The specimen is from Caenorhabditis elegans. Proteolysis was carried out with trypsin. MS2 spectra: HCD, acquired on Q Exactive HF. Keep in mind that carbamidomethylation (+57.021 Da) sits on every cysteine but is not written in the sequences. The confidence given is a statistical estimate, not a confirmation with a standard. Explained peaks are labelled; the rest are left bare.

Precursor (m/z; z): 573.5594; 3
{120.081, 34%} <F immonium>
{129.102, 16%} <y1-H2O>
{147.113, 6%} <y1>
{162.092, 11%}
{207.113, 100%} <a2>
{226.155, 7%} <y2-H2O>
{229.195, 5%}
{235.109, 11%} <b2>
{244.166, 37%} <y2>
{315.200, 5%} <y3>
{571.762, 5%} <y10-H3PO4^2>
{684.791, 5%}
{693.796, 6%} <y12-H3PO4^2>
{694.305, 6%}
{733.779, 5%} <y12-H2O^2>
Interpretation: SFEDDS[Phospho]PCKEEAPK, highly likely
PTMs: phosphorylation on S6
Molecular formula: C68H104N17O31PS
Calculated monoisotopic mass: 1717.6542 Da
Matched intensity: 89%
Bonds covered: 4 of 13
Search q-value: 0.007
Source protein: Degenerin del-1 (del-1, Q19038)
Order not shown by the fragments: S1-F2, E3-E11